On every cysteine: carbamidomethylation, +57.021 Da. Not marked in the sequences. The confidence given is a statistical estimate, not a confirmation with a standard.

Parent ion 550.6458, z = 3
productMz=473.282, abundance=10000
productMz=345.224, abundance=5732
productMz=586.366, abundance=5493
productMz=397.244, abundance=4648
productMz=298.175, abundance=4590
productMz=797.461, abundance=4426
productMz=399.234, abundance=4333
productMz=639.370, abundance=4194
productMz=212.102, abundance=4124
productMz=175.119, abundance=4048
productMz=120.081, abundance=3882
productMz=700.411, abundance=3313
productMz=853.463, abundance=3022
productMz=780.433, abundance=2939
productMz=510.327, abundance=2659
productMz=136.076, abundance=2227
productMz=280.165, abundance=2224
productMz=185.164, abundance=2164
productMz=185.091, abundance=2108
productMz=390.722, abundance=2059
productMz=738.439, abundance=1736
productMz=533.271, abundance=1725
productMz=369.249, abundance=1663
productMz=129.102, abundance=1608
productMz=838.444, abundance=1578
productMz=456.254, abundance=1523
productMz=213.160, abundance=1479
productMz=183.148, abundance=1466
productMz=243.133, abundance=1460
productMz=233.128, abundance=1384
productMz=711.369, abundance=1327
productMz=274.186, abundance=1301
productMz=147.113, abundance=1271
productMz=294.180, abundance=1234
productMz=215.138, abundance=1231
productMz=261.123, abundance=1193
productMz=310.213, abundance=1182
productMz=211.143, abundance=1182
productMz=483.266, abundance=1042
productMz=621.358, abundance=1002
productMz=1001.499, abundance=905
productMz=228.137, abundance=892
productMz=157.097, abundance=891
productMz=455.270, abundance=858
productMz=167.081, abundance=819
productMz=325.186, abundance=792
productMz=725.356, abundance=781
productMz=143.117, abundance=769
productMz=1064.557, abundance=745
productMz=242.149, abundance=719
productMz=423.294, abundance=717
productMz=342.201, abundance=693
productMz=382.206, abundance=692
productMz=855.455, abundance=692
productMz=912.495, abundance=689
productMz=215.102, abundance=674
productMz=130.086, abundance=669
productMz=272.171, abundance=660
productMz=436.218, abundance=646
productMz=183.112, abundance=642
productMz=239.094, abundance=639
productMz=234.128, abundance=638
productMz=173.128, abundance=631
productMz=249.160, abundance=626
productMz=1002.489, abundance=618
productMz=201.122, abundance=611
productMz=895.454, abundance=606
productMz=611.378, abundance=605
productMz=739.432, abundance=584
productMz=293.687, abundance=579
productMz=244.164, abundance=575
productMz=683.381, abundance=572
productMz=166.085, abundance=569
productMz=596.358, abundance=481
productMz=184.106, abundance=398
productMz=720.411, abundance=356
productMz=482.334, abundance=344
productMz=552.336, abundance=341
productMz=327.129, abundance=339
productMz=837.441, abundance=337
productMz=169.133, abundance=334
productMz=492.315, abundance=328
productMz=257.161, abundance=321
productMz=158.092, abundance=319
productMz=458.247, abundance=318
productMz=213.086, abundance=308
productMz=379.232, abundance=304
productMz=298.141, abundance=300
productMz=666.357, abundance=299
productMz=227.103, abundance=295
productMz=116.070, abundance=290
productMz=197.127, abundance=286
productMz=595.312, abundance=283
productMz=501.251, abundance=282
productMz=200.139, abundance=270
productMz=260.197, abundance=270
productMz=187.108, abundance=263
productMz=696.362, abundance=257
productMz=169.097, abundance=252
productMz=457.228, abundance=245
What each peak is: 175.119: y1 +R | 274.186: y2 +V | 345.224: y3 +A | 473.282: y4 +Q | 586.366: y5 +I | 293.687: y5²⁺ | 700.411: y6 +N | 797.461: y7 +P | 399.234: y7²⁺ | 912.495: y8 +D | 185.091: b2 +SP | 298.175: b3 +L | 397.244: b4 +V | 510.327: b5 +L | 639.370: b6 +E | 738.439: b7 +V | 853.463: b8 +D | 1064.557: b10 +PN | 158.092: y1-NH3 | 257.161: y2-NH3 | 455.270: y4-H2O | 456.254: y4-NH3 | 683.381: y6-NH3 | 780.433: y7-NH3 | 390.722: y7-NH3²⁺ | 895.454: y8-NH3 | 167.081: b2-H2O | 280.165: b3-H2O | 379.232: b4-H2O | 492.315: b5-H2O | 621.358: b6-H2O | 157.097: a2 | 369.249: a4 | 482.334: a5 | 611.378: a6 | 183.148: int. PL-CO | 184.106: int. PN-CO | 185.164: int. LV-CO | 187.108: int. VD-CO | 211.143: int. PL | 212.102: int. PN | 213.086: int. DP | 213.160: int. LV | 215.102: int. VD | 215.138: int. LE-CO | 242.149: int. IQ | 243.133: int. LE | 310.213: int. PLV | 325.186: int. PNI | 327.129: int. DPN | 342.201: int. VLE | 423.294: int. PLVL | 457.228: int. LEVD | 552.336: int. PLVLE
Putative IDs:
* SPLVLEVDPNIQAVR	very strong
Modifications: none
Formula: C73H124N20O23
Precursor error: +0.5 ppm
From protein: Keratin, type II cytoskeletal 8 (KRT8, P05787)
Species: Homo sapiens
Observed mass: 1648.916 Da
Residues whose order the peaks leave open: S1-P2

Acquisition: Species of origin: Homo sapiens. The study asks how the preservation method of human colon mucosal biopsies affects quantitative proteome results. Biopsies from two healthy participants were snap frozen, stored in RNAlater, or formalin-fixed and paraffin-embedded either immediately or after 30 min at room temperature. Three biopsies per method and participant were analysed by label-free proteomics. Sample details: material: colon mucosal biopsy (sigmoid colon); clinical group: healthy; treatment: snap frozen; time: 0 min before stabilization; method: label-free nanoLC-MS/MS, Q Exactive Plus, positive HCD. Method used for fragmentation: HCD.